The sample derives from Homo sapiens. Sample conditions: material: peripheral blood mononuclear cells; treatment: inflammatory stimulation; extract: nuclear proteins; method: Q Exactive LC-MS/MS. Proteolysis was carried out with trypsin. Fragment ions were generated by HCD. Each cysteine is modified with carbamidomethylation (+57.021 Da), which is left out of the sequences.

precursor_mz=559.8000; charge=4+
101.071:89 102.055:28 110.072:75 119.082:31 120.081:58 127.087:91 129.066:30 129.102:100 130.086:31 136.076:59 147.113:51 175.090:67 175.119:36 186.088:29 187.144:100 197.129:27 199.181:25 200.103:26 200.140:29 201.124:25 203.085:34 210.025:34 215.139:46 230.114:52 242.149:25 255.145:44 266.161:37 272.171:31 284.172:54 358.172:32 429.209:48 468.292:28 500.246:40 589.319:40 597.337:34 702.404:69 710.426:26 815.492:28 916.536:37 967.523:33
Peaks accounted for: 147.113: y1 +K, 284.172: y2 +H, 468.292: y4 +AI, 597.337: y5 +E, 710.426: y6 +I, 967.523: y8 +EQ, 230.114: b2 +TQ, 358.172: b3 +Q, 429.209: b4 +A, 500.246: b5 +A, 129.102: y1-H2O, 130.086: y1-NH3, 266.161: y2-H2O, 101.071: imm. Q, 102.055: imm. E, 110.072: imm. H
Best hit: TQQAAQANITLQEQIEAIHK selected as M+1
Est. probability: 0.90
Next best: none
Modified residues: none
Calculated mass: 2234.1655 Da
Matched intensity: 43%
Backbone bonds with an ion: 10 of 19
Protein: Splicing factor 3A subunit 1 (SF3A1, Q15459)
Order taken from the database: T1-Q2, Q6-Q12, E13-Q14, A17-I18